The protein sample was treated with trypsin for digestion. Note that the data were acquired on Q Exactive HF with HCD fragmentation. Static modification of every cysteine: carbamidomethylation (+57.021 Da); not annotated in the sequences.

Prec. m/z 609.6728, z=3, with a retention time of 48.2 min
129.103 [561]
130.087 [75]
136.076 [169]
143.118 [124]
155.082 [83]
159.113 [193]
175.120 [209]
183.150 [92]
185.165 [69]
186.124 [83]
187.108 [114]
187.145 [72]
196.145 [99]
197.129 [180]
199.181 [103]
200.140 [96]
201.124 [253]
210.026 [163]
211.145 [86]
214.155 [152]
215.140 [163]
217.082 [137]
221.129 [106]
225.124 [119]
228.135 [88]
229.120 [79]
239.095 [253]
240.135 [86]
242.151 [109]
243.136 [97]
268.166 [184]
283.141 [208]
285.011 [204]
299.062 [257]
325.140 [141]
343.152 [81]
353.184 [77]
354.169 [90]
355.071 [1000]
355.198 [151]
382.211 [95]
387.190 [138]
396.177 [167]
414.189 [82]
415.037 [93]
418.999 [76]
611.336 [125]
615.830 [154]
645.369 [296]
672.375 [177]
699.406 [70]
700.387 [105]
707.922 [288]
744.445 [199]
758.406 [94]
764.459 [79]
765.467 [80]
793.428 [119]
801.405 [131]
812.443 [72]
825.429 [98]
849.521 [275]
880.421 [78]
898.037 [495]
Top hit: QIELIEDGGKVIQQTR
How sure: very likely, 90%
Calculated monoisotopic mass: 1825.9898 Da
Precursor mass error: +3.7 ppm
Matched intensity: 17%
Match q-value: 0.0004
Annotated peaks: 175.12: y(1) | 214.16: a(2) | 225.12: b(2)-NH3 | 242.15: b(2) | 353.18: b(3)-H2O | 354.17: b(3)-NH3 | 615.83: y(11)²⁺ | 645.37: y(5) | 672.38: y(12)²⁺ | 744.45: y(6) | 793.43: y(14)²⁺